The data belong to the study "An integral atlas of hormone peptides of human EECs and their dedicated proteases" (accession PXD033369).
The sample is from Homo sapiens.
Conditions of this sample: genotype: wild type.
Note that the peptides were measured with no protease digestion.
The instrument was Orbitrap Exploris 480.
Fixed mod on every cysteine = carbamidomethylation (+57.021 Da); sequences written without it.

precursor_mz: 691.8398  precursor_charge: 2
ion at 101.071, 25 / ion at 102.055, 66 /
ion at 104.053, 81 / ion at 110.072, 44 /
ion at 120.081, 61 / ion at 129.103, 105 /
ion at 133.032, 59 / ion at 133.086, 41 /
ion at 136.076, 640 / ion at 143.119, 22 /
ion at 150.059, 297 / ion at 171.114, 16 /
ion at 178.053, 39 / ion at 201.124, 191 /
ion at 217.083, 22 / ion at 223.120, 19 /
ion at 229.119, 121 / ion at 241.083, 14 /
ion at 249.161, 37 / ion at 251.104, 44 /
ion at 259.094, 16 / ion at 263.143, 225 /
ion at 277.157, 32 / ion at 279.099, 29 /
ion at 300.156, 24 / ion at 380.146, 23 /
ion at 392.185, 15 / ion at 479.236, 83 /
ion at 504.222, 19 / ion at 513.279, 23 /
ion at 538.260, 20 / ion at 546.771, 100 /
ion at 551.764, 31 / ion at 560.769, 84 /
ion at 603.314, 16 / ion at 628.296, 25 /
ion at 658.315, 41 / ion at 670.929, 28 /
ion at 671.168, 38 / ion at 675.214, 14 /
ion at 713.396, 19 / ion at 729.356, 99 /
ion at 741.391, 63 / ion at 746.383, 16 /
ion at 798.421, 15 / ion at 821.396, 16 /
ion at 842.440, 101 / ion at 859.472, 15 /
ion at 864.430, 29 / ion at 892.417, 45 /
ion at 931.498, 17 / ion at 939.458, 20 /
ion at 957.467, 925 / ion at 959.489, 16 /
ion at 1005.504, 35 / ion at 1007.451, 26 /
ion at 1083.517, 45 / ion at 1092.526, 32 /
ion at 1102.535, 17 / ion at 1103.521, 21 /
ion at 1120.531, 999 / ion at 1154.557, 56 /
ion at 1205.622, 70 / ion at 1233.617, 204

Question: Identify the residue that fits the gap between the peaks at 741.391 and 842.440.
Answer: The spacing of 101.049 matches threonine (T), whose residue mass is 101.048.

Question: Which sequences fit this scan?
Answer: DLAGRDLTDYLM
Posterior probability: 99%

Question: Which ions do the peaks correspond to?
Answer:
immonium M: 104.053
immonium Y: 136.076
y1: 150.059
a2: 201.124
TD internal: 217.083
b2: 229.119
YL-CO internal: 249.161
DY-CO internal: 251.104
y2: 263.143
YL internal: 277.157
DY internal: 279.099
b3: 300.156
TDY internal: 380.146
DYL internal: 392.185
b9²⁺: 479.236
b5: 513.279
b10-H2O²⁺: 551.764
b10²⁺: 560.769
a7: 713.396
b7: 741.391
b8: 842.440
b9-H2O: 939.458
b9: 957.467
y9: 1083.517
b10: 1120.531
y10: 1154.557
a11: 1205.622
b11: 1233.617

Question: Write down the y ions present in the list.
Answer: y1, y2, y9 and y10.

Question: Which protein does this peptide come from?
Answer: Actin, cytoplasmic 2 (ACTG1, P63261), residues 179 to 190; number of other genes with the same peptide: 6.